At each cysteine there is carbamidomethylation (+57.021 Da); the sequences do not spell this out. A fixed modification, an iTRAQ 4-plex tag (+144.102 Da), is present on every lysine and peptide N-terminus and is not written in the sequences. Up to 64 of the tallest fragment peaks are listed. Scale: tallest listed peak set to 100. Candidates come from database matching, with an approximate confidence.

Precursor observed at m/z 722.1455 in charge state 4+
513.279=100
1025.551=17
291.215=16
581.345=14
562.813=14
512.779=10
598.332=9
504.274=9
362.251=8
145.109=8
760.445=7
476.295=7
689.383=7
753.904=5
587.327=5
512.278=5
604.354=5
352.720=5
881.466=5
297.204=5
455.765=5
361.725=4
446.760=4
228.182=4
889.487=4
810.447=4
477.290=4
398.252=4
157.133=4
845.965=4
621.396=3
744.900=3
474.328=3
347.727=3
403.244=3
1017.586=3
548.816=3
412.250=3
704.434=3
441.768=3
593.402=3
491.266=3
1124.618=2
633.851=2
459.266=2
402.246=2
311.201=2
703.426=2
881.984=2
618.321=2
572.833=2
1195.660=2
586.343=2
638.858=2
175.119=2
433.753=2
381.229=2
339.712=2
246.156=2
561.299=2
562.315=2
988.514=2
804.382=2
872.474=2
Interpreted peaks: 145.109 [cleaved tag], 291.215 [y1], 311.201 [b3++], 352.720 [b4-H2O++], 361.725 [b4++], 362.251 [y2], 402.246 [KE internal], 403.244 [b5-H2O++], 412.250 [b5++], 446.760 [b6-H2O++], 455.765 [b6++], 459.266 [y3-NH3], 474.328 [b2], 476.295 [y3], 504.274 [b7-H2O++], 513.279 [b7++], 562.813 [b8++], 572.833 [y8-NH3++], 581.345 [y8++], 586.343 [y4-H2O], 587.327 [y4-NH3], 593.402 [a3], 598.332 [b9++], 604.354 [y4], 618.321 [ETDK internal], 621.396 [b3], 633.851 [b10++], 638.858 [y9++], 689.383 [y10++], 703.426 [y5], 704.434 [b4-H2O], 744.900 [y11-H2O++], 753.904 [y11++], 760.445 [y6], 810.447 [y12++], 845.965 [y13++], 889.487 [y7], 1025.551 [b7], 1124.618 [b8], 1195.660 [b9]
Potential peptides:
1. GKFTTSDVAAIETDKEGVQNAK, 0.99
Modified residues: only the fixed ones | Elemental formula: C114[13C]12H209N31[15N]4O41 | Theoretical neutral mass: 2884.5629 Da | Cleavages seen: 20 of 21 | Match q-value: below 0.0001 | Observed mass: 2884.553 Da

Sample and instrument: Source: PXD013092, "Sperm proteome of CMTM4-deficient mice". The specimen is from Mus musculus. Sample conditions: material: sperm; itraq mix: Cmtm4 knockout and wild type. Protease: trypsin. Data acquired on Q Exactive.